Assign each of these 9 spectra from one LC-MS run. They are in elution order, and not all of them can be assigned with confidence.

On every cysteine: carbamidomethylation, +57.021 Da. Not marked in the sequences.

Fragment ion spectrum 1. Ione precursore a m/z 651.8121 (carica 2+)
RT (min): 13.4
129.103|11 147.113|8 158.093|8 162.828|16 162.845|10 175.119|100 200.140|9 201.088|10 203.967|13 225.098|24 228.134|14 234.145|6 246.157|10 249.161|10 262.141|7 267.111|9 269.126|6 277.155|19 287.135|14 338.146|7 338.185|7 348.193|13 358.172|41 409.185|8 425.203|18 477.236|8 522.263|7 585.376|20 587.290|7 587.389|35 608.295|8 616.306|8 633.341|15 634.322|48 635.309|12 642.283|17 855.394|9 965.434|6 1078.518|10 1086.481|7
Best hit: SHIQSNELCSK
Posterior probability: 0.80
Observed mass: 1301.610 Da
Fragment assignments:
m/z 129.103: y1-H2O
m/z 147.113: y1
m/z 225.098: b2
m/z 234.145: y2
m/z 338.185: b3
m/z 608.295: y10²⁺
m/z 965.434: y8
m/z 1078.518: y9

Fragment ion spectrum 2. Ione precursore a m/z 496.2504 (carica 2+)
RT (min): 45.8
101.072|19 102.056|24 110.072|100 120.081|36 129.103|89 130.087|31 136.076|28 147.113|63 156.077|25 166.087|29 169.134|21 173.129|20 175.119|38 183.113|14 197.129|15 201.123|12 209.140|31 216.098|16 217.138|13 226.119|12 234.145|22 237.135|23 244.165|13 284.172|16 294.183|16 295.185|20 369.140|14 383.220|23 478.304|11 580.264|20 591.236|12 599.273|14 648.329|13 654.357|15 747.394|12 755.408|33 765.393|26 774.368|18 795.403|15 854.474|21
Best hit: NELERDSK as its M+1 isotope
Posterior probability: 0.65
Observed mass: 990.486 Da (M+1 peak)
Fragment assignments:
m/z 102.056: immonium E
m/z 129.103: y1-H2O
m/z 130.087: y1-NH3
m/z 147.113: y1
m/z 216.098: a2
m/z 234.145: y2
m/z 747.394: y6

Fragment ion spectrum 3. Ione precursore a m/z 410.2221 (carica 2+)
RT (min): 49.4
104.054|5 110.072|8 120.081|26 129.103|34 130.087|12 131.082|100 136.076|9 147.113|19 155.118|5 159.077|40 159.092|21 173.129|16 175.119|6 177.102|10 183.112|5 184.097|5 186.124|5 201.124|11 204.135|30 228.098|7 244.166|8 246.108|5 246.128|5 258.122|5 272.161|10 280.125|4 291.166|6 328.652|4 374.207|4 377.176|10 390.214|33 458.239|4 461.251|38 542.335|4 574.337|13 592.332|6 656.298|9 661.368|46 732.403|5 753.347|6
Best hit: SASLAWGK
Posterior probability: 0.99
Modifications: none
Observed mass: 818.430 Da
Order not fixed by the main ion series: none
Fragment assignments:
m/z 129.103: y1-H2O
m/z 130.087: y1-NH3
m/z 131.082: a2
m/z 147.113: y1
m/z 159.077: b2
m/z 159.092: immonium W
m/z 173.129: internal SL-CO
m/z 183.112: internal SL-H2O
m/z 186.124: y2-H2O
m/z 201.124: internal SL
m/z 204.135: y2
m/z 228.098: b3-H2O
m/z 246.108: b3
m/z 258.122: internal AW
m/z 272.161: internal ASL
m/z 390.214: y3
m/z 458.239: internal SLAW
m/z 461.251: y4
m/z 574.337: y5
m/z 661.368: y6
m/z 732.403: y7

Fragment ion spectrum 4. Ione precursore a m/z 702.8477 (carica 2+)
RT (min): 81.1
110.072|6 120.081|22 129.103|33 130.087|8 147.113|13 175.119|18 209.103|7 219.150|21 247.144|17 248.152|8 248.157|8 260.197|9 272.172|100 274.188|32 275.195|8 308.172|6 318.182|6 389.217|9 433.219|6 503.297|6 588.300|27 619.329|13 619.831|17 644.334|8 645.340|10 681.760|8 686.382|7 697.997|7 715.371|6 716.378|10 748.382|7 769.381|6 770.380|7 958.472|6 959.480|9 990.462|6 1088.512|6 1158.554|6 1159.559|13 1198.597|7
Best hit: VFAEN(+0.98)QAGLSDPR
Posterior probability: 0.60
Not ruled out: VFAENQ(+0.98)AGLSDPR 0.25; VFAENQAGLSDPR as its M+1 isotope 0.05
Observed mass: 1403.681 Da
Fragment assignments under the best match:
m/z 120.081: immonium F
m/z 175.119: y1
m/z 219.150: a2
m/z 247.144: b2
m/z 272.172: y2
m/z 318.182: b3
m/z 644.334: y6
m/z 715.371: y7
m/z 958.472: y9
m/z 1158.554: y11

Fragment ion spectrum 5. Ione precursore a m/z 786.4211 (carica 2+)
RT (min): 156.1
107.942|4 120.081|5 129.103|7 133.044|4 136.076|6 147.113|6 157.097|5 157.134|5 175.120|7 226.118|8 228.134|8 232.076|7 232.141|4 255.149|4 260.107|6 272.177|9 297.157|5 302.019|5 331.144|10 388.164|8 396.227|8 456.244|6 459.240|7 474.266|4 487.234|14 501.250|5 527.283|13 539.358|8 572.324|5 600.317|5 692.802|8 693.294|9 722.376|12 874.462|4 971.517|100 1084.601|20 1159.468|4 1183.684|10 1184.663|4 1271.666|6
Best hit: GVACVIPGTLEIEGR as its M+1 isotope
Posterior probability: 0.99
Modifications: only the fixed ones
Observed mass: 1570.828 Da (M+1 peak)
Order not fixed by the main ion series: G1-V2, G8-E11, I12-E13
Fragment assignments:
m/z 129.103: a2
m/z 133.044: immonium C(cam)
m/z 157.097: b2
m/z 175.120: y1
m/z 228.134: b3
m/z 232.076: internal AC
m/z 232.141: y2
m/z 260.107: internal CV
m/z 331.144: internal VAC
m/z 388.164: b4
m/z 459.240: a5
m/z 474.266: y4
m/z 487.234: b5
m/z 572.324: a6
m/z 600.317: b6
m/z 874.462: y8
m/z 971.517: y9
m/z 1084.601: y10

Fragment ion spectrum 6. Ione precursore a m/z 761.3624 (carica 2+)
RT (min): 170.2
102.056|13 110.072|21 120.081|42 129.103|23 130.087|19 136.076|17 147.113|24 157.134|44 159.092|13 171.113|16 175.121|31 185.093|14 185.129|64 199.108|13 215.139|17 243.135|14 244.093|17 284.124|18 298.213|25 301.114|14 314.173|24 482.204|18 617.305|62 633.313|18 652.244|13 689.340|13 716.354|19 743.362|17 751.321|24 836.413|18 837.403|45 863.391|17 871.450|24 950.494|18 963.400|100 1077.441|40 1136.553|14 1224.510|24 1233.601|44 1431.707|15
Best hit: LALFNPDVCW(+15.99)DR
Posterior probability: 0.75
Observed mass: 1520.710 Da
Fragment assignments:
m/z 120.081: immonium F
m/z 157.134: a2
m/z 159.092: immonium W
m/z 175.121: y1
m/z 185.129: b2
m/z 298.213: b3
m/z 482.204: y7²⁺
m/z 751.321: y5
m/z 963.400: y7
m/z 1077.441: y8
m/z 1224.510: y9

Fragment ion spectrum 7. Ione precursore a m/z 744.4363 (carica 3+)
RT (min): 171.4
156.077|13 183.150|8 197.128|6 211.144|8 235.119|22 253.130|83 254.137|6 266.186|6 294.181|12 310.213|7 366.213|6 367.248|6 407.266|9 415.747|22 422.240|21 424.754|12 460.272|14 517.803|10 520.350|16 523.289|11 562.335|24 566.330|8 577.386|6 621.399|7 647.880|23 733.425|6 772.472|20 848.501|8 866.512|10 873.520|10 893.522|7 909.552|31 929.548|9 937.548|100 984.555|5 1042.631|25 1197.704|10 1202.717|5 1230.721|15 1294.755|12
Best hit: RPIPISTTAPPVQTPLPVIPH
Posterior probability: 0.99
Modifications: none
Observed mass: 2230.287 Da
Order not fixed by the main ion series: R1-I3, P4-I5, S6-T8, P15-L16, P17-V18
Fragment assignments:
m/z 156.077: y1
m/z 183.150: internal PI-CO
m/z 197.128: internal PV
m/z 211.144: internal PI
m/z 235.119: y2-H2O
m/z 253.130: y2
m/z 294.181: internal PPV
m/z 310.213: internal LPV
m/z 366.213: y3
m/z 367.248: b3
m/z 407.266: internal PLPV
m/z 422.240: internal PPVQ
m/z 424.754: b8-H2O²⁺
m/z 460.272: b9-H2O²⁺
m/z 517.803: b10²⁺
m/z 520.350: internal PLPVI
m/z 523.289: internal PPVQT
m/z 562.335: y5
m/z 566.330: b11²⁺
m/z 577.386: b5
m/z 647.880: y12²⁺
m/z 772.472: y7
m/z 848.501: b8-H2O
m/z 866.512: b8
m/z 873.520: y8
m/z 909.552: a9
m/z 937.548: b9
m/z 984.555: y9-NH3
m/z 1197.704: y11
m/z 1230.721: b12
m/z 1294.755: y12

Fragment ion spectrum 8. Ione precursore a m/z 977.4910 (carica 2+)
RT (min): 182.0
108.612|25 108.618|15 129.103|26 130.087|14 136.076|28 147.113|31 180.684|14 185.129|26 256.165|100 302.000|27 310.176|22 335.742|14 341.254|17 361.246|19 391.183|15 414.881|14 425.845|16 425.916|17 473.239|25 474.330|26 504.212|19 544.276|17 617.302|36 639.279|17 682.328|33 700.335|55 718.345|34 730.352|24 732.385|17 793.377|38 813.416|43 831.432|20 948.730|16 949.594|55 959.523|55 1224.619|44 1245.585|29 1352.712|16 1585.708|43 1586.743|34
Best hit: LAALPENPPAIDWAYYK with a sodium ion in place of a proton (+21.982 Da); the site is not settled
Posterior probability: 0.90
Observed mass: 1952.967 Da
Fragment assignments:
m/z 129.103: y1-H2O
m/z 130.087: y1-NH3
m/z 136.076: immonium Y
m/z 147.113: y1
m/z 185.129: b2
m/z 256.165: b3
m/z 310.176: y2
m/z 473.239: y3
m/z 544.276: y4
m/z 730.352: y5
m/z 793.377: y13²⁺
m/z 1224.619: b12
m/z 1245.585: y10
m/z 1585.708: y13

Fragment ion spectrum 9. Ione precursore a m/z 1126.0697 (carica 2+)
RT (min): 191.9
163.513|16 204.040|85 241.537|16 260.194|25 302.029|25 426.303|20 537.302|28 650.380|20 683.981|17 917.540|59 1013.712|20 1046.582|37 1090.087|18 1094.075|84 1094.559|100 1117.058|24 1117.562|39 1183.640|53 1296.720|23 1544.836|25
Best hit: EDMAM(+15.99)LTFLHEPAVLYNLK
Posterior probability: 0.45
Not ruled out: EDM(+15.99)AMLTFLHEPAVLYNLK 0.45
Observed mass: 2250.125 Da
Fragment assignments under the best match:
m/z 260.194: y2
m/z 537.302: y4
m/z 650.380: y5
m/z 917.540: y8
m/z 1046.582: y9
m/z 1117.058: p-H2O²⁺
m/z 1117.562: p-H2O²⁺+i
m/z 1183.640: y10
m/z 1296.720: y11
m/z 1544.836: y13

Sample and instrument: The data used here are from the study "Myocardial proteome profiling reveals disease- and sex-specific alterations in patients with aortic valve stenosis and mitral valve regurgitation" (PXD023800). Sample from Homo sapiens. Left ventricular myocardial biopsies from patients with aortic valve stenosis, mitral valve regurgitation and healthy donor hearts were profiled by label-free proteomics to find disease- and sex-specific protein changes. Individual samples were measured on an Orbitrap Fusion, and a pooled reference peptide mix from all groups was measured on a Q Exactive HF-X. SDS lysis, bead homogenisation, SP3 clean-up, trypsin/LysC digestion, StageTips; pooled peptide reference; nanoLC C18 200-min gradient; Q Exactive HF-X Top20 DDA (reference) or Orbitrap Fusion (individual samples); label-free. Recorded for this sample: run type: pooled QC; method: Q Exactive HF-X, label-free data-dependent acquisition, unfractionated. The digesting enzyme was trypsin. These are HCD spectra.